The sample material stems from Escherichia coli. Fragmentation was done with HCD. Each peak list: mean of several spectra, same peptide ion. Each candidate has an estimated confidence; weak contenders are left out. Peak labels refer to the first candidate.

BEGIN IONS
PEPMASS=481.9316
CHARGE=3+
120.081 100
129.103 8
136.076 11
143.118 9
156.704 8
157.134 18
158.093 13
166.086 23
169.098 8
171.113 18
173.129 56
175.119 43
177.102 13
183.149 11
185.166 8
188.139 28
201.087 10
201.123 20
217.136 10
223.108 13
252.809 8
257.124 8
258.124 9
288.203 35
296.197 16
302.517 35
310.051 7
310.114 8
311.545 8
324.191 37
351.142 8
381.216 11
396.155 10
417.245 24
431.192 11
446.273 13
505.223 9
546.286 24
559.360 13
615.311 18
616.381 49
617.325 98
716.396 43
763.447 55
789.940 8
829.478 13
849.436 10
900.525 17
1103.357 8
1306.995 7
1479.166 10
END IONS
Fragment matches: {"y1": 175.119, "y2": 288.203, "y3": 417.245, "y4": 546.286, "y5": 617.325, "y6": 716.396, "y7": 829.478, "y8": 900.525, "b5": 431.192, "b7": 615.311, "y1-NH3": 158.093, "int(GQA)": 257.124}
Likeliest peptide: SSGQAIALVAEELR
Assignment confidence: high
Mods: none
Cleavages seen: 9 of 13
Protein match: UPF0181 protein YoaH (yoaH, P67338)
Protein's organism: Escherichia coli